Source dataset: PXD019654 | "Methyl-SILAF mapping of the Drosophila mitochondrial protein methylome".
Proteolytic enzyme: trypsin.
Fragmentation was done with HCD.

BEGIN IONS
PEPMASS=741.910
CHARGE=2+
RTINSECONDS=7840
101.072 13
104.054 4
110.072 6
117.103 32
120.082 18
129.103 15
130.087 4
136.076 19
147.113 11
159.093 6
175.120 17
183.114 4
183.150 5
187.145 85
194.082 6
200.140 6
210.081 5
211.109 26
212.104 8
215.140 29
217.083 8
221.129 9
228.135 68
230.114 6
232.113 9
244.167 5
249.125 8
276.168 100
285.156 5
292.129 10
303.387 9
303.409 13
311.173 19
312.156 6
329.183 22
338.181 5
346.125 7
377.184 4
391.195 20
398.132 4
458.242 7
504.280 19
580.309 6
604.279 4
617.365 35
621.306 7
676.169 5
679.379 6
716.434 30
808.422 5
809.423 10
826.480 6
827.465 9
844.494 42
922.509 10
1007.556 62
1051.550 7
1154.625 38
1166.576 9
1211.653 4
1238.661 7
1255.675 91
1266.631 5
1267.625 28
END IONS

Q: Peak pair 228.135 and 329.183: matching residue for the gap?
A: The spacing comes out at 101.048. That corresponds to threonine (T), residue mass 101.048.

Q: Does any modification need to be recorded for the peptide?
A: No, none to report.

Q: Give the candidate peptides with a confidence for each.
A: VQTFYQVLIDTR
How sure: 90%

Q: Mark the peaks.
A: y1 175.120, y2 276.168, y3 391.195, y4 504.280, y5 617.365, y6 716.434, y7 844.494, y8 1007.556, y9 1154.625, y10 1255.675, b2 228.135, b3 329.183, y7-H2O 826.480, y7-NH3 827.465, b2-NH3 211.109, b3-H2O 311.173, b3-NH3 312.156, b4-H2O 458.242, b5-H2O 621.306, a2 200.140, int. QT-H2O 212.104, int. DT 217.083, int. TF-CO 221.129, int. QT 230.114, int. TF 249.125, int. YQ 292.129, int. QTF 377.184, imm. Q 101.072, imm. F 120.082, imm. Y 136.076

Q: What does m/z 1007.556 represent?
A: What appears at m/z 1007.556 is y8, namely the last 8 residues (YQVLIDTR), charge 1+.